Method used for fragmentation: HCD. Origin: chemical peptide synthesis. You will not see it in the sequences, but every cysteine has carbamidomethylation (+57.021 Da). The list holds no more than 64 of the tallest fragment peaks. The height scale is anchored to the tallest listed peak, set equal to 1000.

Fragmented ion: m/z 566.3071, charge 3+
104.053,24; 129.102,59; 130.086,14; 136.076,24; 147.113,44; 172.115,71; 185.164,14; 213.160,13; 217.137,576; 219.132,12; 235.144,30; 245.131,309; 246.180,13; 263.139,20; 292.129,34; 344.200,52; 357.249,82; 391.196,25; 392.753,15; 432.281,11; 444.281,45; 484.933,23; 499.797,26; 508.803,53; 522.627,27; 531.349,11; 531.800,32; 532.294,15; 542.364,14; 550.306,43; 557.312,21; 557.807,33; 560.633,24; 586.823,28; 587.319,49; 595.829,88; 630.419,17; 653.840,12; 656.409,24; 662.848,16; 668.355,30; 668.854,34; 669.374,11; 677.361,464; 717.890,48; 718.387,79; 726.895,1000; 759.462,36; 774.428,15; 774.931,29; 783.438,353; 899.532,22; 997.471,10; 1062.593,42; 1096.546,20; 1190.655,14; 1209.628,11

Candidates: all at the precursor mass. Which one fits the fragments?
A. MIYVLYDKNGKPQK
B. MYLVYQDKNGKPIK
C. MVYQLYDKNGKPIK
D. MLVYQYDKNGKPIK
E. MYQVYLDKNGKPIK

D

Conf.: confident
Fragment assignments: immonium M at 104.05; y1-H2O at 129.10; y1-NH3 at 130.09; immonium Y at 136.08; y1 at 147.11; internal-LV-CO at 185.16; internal-LV at 213.16; a2 at 217.14; internal-VY-CO at 235.14; b2 at 245.13; internal-VY at 263.14; internal-YQ at 292.13; b3 at 344.20; y3 at 357.25; internal-VYQ at 391.20; y7++ at 392.75; y12+++ at 484.93; y13+++ at 522.63; y9++ at 531.80; y5 at 542.36; precursor-NH3+++ at 560.63; y10-H2O++ at 586.82; y10-NH3++ at 587.32; y10++ at 595.83; y6 at 656.41; y11-H2O++ at 668.36; y11-NH3++ at 668.85; y11++ at 677.36; y12-H2O++ at 717.89; y12-NH3++ at 718.39; y12++ at 726.90; y13-H2O++ at 774.43; y13-NH3++ at 774.93; y13++ at 783.44; y8 at 899.53; y9 at 1062.59; y10 at 1190.66